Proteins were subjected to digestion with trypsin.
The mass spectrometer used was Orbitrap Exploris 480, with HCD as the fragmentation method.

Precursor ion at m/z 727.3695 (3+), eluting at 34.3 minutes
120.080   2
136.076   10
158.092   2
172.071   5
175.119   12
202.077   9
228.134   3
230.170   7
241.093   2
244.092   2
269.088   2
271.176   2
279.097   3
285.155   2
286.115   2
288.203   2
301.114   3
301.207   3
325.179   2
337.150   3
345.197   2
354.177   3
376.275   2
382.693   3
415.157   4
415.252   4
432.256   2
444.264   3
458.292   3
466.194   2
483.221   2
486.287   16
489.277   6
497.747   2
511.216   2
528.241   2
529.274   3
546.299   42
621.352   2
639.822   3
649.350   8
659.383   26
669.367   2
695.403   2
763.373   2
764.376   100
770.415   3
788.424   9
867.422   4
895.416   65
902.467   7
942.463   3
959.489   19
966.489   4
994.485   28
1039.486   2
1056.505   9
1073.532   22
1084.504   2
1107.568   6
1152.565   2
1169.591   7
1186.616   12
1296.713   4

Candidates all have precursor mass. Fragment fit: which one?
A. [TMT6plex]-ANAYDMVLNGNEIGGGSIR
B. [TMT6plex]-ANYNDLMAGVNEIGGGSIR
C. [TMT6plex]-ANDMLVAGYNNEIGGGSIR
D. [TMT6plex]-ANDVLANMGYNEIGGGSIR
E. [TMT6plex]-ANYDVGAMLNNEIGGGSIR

A fits best. Per candidate, the matched b and y ions number 19 for A, 10 for B, 10 for C, 10 for D and 10 for E.

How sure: 99%
What each peak is:
136.076 immonium Y
158.092 y(1)-NH3
172.071 int. NG
175.119 y(1)
228.134 int. LN
230.170 intact tag
244.092 int. NE
271.176 y(2)-NH3
279.097 int. YD
285.155 int. LNG
286.115 int. NGN
288.203 y(2)
301.114 int. GNE
301.207 b(1)
415.157 int. NGNE
415.252 b(2)
432.256 y(4)
458.292 a(3)
486.287 b(3)
489.277 y(5)
529.274 y(6)-NH3
546.299 y(6)
621.352 a(4)
649.350 b(4)
659.383 y(7)
764.376 b(5)
770.415 y(8)-H2O
788.424 y(8)
867.422 a(6)
895.416 b(6)
902.467 y(9)
942.463 y(10)-NH3
959.489 y(10)
966.489 a(7)
994.485 b(7)
1056.505 y(11)-NH3
1073.532 y(11)
1107.568 b(8)
1169.591 y(12)-NH3
1186.616 y(12)